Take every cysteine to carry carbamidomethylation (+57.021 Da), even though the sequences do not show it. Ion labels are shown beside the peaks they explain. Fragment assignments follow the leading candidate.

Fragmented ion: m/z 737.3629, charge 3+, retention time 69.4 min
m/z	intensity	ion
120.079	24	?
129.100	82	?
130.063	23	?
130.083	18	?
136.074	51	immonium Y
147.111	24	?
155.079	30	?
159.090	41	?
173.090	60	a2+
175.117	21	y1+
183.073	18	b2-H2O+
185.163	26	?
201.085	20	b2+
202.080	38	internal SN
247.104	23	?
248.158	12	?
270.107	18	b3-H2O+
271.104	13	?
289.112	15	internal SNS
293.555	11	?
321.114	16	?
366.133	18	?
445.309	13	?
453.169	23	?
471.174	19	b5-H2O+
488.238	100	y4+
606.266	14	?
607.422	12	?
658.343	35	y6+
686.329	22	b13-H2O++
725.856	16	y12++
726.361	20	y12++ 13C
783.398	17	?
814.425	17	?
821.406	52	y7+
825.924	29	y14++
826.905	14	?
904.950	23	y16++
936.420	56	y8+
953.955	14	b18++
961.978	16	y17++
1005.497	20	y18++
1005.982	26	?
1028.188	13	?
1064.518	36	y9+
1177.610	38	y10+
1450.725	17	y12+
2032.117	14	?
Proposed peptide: EASNSASLCILKDYGIPSER (prob. 99%)
PTMs: only the fixed ones
Chemical formula: C93H152N26O34S
Calculated mass: 2209.0685 Da
Mass error: -0.7 ppm
Bonds covered: 13 of 19
Observed mass: 2209.067 Da
Stretches of unproven order: E1-A2, S5-A6, S7-L8, C9-I10, G15-I16, P17-S18

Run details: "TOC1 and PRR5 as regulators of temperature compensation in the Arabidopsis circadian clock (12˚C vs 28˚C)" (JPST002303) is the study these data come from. This one is from Arabidopsis thaliana. Digestion of the proteins employed trypsin. Fragment spectra were generated by HCD and measured on Orbitrap Exploris 480.